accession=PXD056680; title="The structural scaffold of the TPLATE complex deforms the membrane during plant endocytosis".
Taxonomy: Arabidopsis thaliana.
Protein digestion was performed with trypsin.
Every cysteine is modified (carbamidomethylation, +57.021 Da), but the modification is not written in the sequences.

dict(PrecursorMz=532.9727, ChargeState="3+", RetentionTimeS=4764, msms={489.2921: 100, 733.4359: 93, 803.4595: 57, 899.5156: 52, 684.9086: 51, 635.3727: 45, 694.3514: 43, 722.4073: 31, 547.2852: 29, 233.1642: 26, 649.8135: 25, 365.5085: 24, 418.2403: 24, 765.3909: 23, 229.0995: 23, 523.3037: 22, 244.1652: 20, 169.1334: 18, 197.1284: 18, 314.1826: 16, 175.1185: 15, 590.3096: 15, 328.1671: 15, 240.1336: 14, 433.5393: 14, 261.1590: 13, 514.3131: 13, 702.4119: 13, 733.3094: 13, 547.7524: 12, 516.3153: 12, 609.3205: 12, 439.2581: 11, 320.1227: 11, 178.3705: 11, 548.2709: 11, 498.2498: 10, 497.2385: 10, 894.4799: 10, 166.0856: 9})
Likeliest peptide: MPVLEKPLVDQLSK, 90%
Modified residues: none
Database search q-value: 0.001
Precursor neutral mass: 1595.896 Da
Annotation: 489.2921: y13^3, 733.4359: y13^2, 899.5156: y8, 684.9086: y12^2, 635.3727: y11^2, 229.0995: b2, 590.3096: y5, 328.1671: b3, 514.3131: y9^2